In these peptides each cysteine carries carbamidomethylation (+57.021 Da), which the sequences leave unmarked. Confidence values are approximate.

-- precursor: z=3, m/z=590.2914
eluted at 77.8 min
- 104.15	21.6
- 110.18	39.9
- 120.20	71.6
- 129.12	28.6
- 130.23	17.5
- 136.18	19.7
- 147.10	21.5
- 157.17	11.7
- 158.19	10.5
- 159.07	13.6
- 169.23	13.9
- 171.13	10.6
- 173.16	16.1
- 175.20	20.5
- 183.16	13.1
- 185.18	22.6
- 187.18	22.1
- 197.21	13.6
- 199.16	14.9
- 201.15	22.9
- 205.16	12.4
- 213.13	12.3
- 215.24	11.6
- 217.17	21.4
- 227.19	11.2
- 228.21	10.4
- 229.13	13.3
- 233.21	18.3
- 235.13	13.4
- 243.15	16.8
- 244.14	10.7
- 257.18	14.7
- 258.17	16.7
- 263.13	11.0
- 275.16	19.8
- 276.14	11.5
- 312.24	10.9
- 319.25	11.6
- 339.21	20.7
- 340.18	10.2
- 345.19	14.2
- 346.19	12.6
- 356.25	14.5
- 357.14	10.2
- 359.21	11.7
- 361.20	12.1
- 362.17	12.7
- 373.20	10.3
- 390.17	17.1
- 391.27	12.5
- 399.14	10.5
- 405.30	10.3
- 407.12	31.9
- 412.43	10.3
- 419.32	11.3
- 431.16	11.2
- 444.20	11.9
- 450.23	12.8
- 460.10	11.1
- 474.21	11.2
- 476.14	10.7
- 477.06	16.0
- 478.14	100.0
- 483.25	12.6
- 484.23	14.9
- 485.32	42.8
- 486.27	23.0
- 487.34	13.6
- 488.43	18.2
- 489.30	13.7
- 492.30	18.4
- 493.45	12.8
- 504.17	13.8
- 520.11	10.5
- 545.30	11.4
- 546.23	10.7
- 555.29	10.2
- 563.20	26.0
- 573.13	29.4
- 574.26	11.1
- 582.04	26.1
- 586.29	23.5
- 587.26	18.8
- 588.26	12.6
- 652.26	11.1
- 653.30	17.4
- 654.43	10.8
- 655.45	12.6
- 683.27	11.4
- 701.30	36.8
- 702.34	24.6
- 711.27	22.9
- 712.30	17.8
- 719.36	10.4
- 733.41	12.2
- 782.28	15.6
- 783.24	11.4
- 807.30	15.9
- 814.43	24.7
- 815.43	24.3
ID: FGNAFDATMLDTPLQK
Confidence: 99%
Other possibilities: n/a
Molecular formula: C79H121N19O25S; Theoretical neutral mass: 1767.8502 Da; Precursor error: +1.2 ppm; Species: Salmonella phage; Precursor neutral mass: 1767.852 Da; Residues the ladder does not order: F1-G2, N3-A4, F5-D6, A7-M9, P13-L14
What each peak is: 147.10 is y1 +K | 275.16 is y2 +Q | 485.32 is y4 +PL | 586.29 is y5 +T | 701.30 is y6 +D | 814.43 is y7 +L | 205.16 is b2 +FG | 390.17 is b4 +NA | 652.26 is b6 +FD | 478.14 is b9^2 +ATM | 257.18 is y2-H2O | 258.17 is y2-NH3 | 120.20 is immonium F

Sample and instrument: The sample analysed here came from Salmonella phage SPN3US. The sample: material: cells; medium: M9CA medium with glucose. The digesting enzyme was trypsin. Measured on Orbitrap Fusion Lumos. Low-resolution MS/MS; allow 0.5 m/z on fragment masses.